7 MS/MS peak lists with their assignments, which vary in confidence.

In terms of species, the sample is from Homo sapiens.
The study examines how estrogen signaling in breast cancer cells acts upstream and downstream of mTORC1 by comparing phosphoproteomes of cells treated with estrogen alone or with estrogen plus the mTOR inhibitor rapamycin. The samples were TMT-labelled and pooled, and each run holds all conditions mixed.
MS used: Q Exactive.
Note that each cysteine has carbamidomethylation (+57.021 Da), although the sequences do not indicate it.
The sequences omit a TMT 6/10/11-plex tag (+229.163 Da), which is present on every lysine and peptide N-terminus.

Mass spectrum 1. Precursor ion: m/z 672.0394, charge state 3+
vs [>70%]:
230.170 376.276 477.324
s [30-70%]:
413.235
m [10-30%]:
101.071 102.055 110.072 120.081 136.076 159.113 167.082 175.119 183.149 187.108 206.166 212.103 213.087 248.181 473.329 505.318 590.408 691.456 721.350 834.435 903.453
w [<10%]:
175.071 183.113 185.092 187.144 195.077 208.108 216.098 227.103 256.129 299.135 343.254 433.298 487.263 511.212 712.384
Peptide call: NS[Phospho]PLLSVSSQTITK at M+1 (confidence 99%)
Fragment assignments: 101.07 is immonium Q | 159.11 is int(SV-28) | 175.07 is int(SS) | 187.11 is int(SV) | 216.10 is int(SQ) | 230.17 is tag ion | 376.28 is y1 | 413.24 is b2-98 | 477.32 is y2 | 511.21 is b2 | 590.41 is y3 | 691.46 is y4 | 721.35 is b4 | 834.44 is b5 | 903.45 is b6-18

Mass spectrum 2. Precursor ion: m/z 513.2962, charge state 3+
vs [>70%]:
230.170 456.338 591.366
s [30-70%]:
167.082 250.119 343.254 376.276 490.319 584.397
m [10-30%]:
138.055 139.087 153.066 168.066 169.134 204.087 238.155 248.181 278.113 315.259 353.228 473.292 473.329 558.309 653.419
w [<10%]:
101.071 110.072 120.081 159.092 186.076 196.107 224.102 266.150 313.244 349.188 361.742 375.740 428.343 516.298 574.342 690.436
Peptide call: LIQS[Phospho]PVTNK (confidence 99%)
Fragment assignments: 101.07 is immonium Q | 230.17 is tag ion | 315.26 is a1 | 343.25 is b1 | 376.28 is y1 | 428.34 is a2 | 456.34 is b2 | 473.29 is y2-17 | 490.32 is y2 | 574.34 is y3-17 | 584.40 is b3 | 591.37 is y3 | 653.42 is b4-98 | 690.44 is y4

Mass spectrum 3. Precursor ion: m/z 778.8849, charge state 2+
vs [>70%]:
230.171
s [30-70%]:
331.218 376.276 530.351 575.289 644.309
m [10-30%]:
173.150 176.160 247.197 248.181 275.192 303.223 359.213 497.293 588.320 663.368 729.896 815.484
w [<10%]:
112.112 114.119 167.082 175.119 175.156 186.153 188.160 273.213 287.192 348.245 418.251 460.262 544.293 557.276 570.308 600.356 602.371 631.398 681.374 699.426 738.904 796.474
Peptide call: ETDS[Phospho]PSTPGK (confidence 99%)
Fragment assignments: 230.17 is tag ion | 331.22 is a1 | 359.21 is b1 | 376.28 is y1 | 460.26 is b2 | 530.35 is y3 | 557.28 is b3-18 | 575.29 is b3 | 631.40 is y4 | 644.31 is b4-98 | 729.90 is p-98^2 | 815.48 is y6

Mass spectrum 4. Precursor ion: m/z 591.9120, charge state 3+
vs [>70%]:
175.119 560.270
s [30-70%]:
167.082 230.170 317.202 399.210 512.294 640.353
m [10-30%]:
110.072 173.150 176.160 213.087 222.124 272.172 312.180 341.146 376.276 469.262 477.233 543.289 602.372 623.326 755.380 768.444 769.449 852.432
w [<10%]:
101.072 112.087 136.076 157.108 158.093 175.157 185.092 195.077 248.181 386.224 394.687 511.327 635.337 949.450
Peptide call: SCT[Phospho]PS[Phospho]PDQISHR (confidence 99%)
Fragment assignments: 101.07 is immonium Q | 110.07 is immonium H | 112.09 is immonium R-17 | 157.11 is y1-18 | 158.09 is y1-17 | 175.12 is y1 | 185.09 is int(PD-28) | 213.09 is int(PD) | 230.17 is tag ion | 312.18 is y2 | 317.20 is b1 | 341.15 is int(PDQ) | 399.21 is y3 | 477.23 is b2 | 512.29 is y4 | 560.27 is b3-98 | 623.33 is y5-17 | 640.35 is y5 | 755.38 is y6 | 852.43 is y7

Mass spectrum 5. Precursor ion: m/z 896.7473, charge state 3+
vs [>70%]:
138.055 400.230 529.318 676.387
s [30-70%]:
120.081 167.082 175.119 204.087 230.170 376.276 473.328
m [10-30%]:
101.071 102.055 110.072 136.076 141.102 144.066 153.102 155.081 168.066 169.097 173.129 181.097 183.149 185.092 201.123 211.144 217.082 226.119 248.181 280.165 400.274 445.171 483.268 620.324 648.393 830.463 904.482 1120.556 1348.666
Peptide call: GLEFPMTDLDMLS[Phospho]PIHT[Phospho]PQR at M+1 (confidence 99%)
Fragment assignments: 101.07 is immonium Q | 102.06 is immonium E | 110.07 is immonium H | 120.08 is immonium F | 175.12 is y1 | 183.15 is int(PI-28) | 211.14 is int(PI) | 217.08 is int(TD) | 226.12 is int(PQ) | 230.17 is tag ion | 400.23 is y3 | 400.27 is b2 | 445.17 is int(PMTD) | 483.27 is y4-98 | 529.32 is b3 | 620.32 is y5-98 | 648.39 is a4 | 676.39 is b4 | 830.46 is y7-98 | 904.48 is b6 | 1120.56 is b8 | 1348.67 is b10

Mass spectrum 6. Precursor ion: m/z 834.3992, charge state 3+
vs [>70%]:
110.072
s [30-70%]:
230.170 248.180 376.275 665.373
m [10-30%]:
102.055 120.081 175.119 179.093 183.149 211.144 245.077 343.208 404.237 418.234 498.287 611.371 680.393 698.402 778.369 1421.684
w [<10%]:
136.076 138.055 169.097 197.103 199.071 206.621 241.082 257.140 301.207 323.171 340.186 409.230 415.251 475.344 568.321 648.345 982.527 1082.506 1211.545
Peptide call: ANT[Phospho]LSHFPIECQEPPQPAR (confidence 95%)
Fragment assignments: 102.06 is immonium E | 110.07 is immonium H | 120.08 is immonium F | 169.10 is int(PA) | 175.12 is y1 | 183.15 is int(PI-28) | 211.14 is int(PI) | 230.17 is tag ion | 301.21 is b1 | 323.17 is int(PPQ) | 340.19 is int(PIE) | 343.21 is y3 | 415.25 is b2 | 418.23 is b6-98^2 | 498.29 is b3-98 | 568.32 is y5 | 611.37 is b4-98 | 648.35 is y6-17 | 665.37 is y6 | 698.40 is b5-98 | 778.37 is b5-18 | 982.53 is b7-98 | 1082.51 is y9 | 1211.55 is y10 | 1421.68 is y12

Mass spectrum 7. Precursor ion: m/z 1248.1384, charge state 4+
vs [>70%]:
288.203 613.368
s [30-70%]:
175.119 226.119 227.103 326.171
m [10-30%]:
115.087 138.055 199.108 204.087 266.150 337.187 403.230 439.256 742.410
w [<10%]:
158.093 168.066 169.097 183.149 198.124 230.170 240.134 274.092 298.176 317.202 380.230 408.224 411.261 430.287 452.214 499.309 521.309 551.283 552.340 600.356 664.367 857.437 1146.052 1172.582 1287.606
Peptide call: none found